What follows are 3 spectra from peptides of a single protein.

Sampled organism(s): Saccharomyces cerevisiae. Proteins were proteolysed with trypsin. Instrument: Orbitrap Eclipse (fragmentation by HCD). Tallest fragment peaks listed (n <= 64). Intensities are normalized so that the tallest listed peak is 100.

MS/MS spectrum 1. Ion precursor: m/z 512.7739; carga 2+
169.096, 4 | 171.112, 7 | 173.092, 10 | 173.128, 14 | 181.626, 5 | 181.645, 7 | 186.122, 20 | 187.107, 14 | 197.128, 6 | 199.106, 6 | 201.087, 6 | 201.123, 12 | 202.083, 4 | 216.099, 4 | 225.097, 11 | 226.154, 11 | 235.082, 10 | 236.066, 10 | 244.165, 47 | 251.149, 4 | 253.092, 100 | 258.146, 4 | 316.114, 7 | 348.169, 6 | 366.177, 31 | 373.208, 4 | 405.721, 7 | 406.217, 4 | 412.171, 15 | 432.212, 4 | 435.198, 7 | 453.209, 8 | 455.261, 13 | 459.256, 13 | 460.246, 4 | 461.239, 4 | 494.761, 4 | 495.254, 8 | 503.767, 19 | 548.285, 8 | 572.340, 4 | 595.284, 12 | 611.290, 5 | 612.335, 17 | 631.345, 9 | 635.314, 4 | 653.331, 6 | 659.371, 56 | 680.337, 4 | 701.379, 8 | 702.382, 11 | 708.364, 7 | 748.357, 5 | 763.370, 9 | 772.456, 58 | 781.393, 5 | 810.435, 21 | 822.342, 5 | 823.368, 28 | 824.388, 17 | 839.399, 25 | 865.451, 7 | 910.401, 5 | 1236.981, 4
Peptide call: DHLSISQPK - very high, 99%
Ion assignments:
b2	253.09
y7	772.46
y6	659.37
y2	244.17
b3	366.18
prec-H2O^2	503.77
int(LS-CO)	173.13
y8^2	455.26
y4	459.26
int(LS)	201.12
a2	225.10
y2-H2O	226.15
b2-H2O	235.08
b7-H2O	763.37
b4	453.21
b5-H2O	548.29
b4-H2O	435.20
b6	653.33
b3-H2O	348.17
y5	572.34
b6-H2O	635.31
int(SQ)	216.10
int(HL)	251.15

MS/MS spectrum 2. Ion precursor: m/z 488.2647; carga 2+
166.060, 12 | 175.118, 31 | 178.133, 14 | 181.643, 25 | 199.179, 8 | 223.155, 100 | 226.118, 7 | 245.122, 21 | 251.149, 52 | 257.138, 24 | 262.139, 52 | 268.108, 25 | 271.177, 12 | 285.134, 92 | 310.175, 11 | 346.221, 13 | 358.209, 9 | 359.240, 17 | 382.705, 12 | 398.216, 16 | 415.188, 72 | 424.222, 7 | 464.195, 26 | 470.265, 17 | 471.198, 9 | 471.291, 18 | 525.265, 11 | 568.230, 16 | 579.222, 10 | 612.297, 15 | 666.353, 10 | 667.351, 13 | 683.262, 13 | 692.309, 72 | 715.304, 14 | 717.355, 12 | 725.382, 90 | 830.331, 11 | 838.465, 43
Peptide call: HILSTNYK - very high, 99%
Ion assignments:
a2	223.16
y6	725.38
b2	251.15
y7	838.47
y5	612.30
b3-H2O	346.22
y2	310.18
y4	525.27
b6	666.35
y3	424.22
Likely interfering peptide: FHLDSDDK (2+, m/z 488.72): y2 262.14, b2 285.13, b3 398.22, y4 464.20, y5 579.22, y6 692.31, b6 715.30, b7 830.33

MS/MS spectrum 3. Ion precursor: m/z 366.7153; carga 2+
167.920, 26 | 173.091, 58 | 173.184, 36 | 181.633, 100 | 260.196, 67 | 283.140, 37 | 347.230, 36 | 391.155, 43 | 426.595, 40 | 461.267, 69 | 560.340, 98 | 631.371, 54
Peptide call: TAVNSIK - very high, 99%
Ion assignments:
y5	560.34
y4	461.27
y2	260.20
b2	173.09
y6	631.37
y3	347.23

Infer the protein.
SAGA complex/NuA4 acetyltransferase complex subunit TRA1 (TRA1, P38811).